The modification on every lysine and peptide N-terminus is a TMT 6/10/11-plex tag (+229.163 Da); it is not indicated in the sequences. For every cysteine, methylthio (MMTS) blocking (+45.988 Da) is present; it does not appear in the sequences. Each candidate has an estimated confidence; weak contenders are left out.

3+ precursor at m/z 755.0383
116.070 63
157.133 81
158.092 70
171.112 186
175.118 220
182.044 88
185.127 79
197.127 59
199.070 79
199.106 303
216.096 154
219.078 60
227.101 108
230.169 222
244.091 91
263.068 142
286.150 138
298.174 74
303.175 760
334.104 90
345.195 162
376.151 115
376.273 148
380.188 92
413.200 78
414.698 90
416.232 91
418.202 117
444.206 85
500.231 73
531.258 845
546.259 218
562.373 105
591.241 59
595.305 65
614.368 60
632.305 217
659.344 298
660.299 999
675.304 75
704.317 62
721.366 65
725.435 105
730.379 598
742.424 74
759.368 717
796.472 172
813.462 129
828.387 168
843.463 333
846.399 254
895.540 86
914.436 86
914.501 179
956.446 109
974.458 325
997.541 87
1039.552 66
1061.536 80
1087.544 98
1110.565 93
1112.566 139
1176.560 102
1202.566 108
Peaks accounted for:
  175.118 y1
  303.175 y2
  418.202 y3
  546.259 y4
  659.344 y5
  730.379 y6
  843.463 y7
  914.501 y8
  1061.536 y9
  1176.560 y10
  345.195 b1
  416.232 b2
  531.258 b3
  660.299 b4
  759.368 b5
  846.399 b6
  974.458 b7
  1087.544 b8
  1202.566 b9
  158.092 y1-NH3
  286.150 y2-NH3
  997.541 y9-CH4SO
  1112.566 y10-CH4SO
  828.387 b6-H2O
  956.446 b7-H2O
  632.305 a4
  157.133 AL-CO internal
  185.127 AL internal
  216.096 SQ internal
  219.078 M[+15.9949]A internal
  244.091 QD internal
  263.068 DM[+15.9949] internal
  334.104 DM[+15.9949]A internal
  376.151 LDM[+15.9949] internal
  444.206 EVSQ internal
  230.169 cleaved tag
Matches:
1. DADEVSQLDM[+15.9949]ALALQDQR - confident, 99%
Mods: oxidation on M10
Theoretical neutral mass: 2262.1001 Da
Precursor error: -3.1 ppm
Intensity explained: 76%
Backbone bonds with an ion: 17 of 17
From protein: F-box only protein 30 (Fbxo30, Q5XI67)
Position in protein: 114-131
Neutral mass: 2262.093 Da
Order taken from the database: none

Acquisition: Species listed for the study: Mus musculus and Rattus norvegicus. Proteolytic enzyme: trypsin. Measured on Q Exactive HF.